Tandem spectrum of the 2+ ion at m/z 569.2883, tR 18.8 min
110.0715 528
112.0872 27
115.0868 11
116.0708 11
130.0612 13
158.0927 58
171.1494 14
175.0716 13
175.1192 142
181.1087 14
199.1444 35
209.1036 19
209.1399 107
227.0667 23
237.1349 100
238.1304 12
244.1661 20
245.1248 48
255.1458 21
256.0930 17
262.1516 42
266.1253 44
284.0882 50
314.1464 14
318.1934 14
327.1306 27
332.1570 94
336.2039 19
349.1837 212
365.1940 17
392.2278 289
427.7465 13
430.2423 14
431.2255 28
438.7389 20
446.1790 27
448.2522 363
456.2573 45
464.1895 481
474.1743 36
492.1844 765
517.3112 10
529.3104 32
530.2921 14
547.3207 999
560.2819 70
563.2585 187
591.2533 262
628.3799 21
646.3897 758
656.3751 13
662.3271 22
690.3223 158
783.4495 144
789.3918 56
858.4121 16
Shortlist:
  (pyro)-QDGAHVVVSSR (0.99)
Calculated mass: 1136.5574 Da; Share of listed intensity explained: 97%; Cleavages seen: 9 of 10; Protein match: Dehydrogenase/reductase SDR family member 4 (DHRS4, Q9BTZ2); Position in protein: 54-64; Organism: Homo sapiens; Observed mass: 1136.562 Da; Stretches of unproven order: Q1-D2
Identified fragments:
547.3207 y5
492.1844 b5
646.3897 y6
110.0715 H immonium
464.1895 a5
448.2522 y4
392.2278 y7²⁺
591.2533 b6
349.1837 y3
563.2585 a6
690.3223 b7
783.4495 y7
175.1192 y1
209.1399 internal HV-CO
237.1349 internal HV
332.1570 y3-NH3
560.2819 precursor-H2O²⁺
158.0927 y1-NH3
789.3918 b8
284.0882 b3
245.1248 y2-NH3
456.2573 y9²⁺
266.1253 internal GAH
262.1516 y2
474.1743 b5-H2O
199.1444 internal VV
529.3104 y5-H2O
431.2255 y4-NH3
112.0872 R-NH3 immonium
227.0667 b2
662.3271 a7
628.3799 y6-H2O
209.1036 internal AH
336.2039 internal HVV
365.1940 internal GAHV
256.0930 a3
858.4121 b9-H2O
530.2921 y5-NH3
181.1087 internal AH-CO
430.2423 y4-H2O
171.1494 internal VV-CO
175.0716 internal SS
427.7465 y8²⁺

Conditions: Organism of origin: Homo sapiens. Recorded for this sample: clinical group: histologically normal; time: adult; material: kidney; extract: basic reversed-phase peptide fractionation; method: basic reversed-phase fractionation, LTQ Orbitrap Velos; fraction: 23. Fragmented by HCD.